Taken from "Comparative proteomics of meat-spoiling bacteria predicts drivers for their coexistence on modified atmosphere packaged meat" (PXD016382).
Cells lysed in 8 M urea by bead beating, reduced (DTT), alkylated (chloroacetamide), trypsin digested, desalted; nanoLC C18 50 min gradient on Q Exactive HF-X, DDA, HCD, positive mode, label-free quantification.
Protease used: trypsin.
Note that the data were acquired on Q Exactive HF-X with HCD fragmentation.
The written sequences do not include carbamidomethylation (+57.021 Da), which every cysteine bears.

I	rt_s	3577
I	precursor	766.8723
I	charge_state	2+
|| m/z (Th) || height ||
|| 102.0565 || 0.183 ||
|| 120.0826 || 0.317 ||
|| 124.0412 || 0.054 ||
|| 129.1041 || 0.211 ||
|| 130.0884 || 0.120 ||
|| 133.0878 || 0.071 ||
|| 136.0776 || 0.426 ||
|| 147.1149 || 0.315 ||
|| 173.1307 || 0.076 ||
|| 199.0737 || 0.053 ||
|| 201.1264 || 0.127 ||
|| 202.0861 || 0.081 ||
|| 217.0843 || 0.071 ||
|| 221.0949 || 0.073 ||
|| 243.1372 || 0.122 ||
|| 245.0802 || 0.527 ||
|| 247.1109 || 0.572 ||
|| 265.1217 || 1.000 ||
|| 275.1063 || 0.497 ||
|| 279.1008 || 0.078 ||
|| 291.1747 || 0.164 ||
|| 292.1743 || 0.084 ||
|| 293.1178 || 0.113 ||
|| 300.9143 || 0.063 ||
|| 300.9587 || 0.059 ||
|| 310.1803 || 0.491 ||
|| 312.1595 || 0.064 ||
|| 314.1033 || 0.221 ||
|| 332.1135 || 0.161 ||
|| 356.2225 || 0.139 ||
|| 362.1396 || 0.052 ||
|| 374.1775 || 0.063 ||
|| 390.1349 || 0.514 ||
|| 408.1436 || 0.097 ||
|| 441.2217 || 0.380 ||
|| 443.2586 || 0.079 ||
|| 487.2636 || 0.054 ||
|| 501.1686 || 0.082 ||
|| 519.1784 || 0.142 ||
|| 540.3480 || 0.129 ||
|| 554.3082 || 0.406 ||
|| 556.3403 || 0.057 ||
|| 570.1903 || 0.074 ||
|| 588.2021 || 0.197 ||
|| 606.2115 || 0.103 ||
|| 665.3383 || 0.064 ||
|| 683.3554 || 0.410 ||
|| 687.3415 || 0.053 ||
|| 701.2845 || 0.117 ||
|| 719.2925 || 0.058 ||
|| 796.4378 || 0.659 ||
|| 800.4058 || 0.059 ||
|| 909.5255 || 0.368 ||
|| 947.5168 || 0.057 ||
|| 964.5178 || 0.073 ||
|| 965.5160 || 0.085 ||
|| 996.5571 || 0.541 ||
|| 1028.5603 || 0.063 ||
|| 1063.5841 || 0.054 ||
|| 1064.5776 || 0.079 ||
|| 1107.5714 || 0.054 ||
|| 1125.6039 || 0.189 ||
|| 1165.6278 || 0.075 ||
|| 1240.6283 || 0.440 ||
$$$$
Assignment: EYDESLLELMYK
How sure: confident, 99%
Other candidates: none
Mods: none | Formula: C69H105N13O24S | Explained intensity: 76% | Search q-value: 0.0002 | Protein's organism: Carnobacterium maltaromaticum | Order not shown by the fragments: E1-Y2
Fragment assignments: y1 147.11 | y2 310.18 | y3 441.22 | y4 554.31 | y5 683.36 | y6 796.44 | y7 909.53 | y8 996.56 | y9 1125.60 | y10 1240.63 | b2 293.12 | b3 408.14 | y1-H2O 129.10 | y1-NH3 130.09 | y5-H2O 665.34 | b2-H2O 275.11 | b3-H2O 390.13 | b4-H2O 519.18 | b5-H2O 606.21 | b6-H2O 719.29 | a1 102.06 | a2 265.12 | internal SL-CO 173.13 | internal ES-H2O 199.07 | internal SL 201.13 | internal ES 217.08 | internal LE 243.14 | internal DE 245.08 | internal YD 279.10 | internal DES-H2O 314.10 | internal DES 332.11 | internal LLE 356.22 | internal ELM 374.18 | internal ESLL 443.26 | internal LELM 487.26 | imm Y 136.08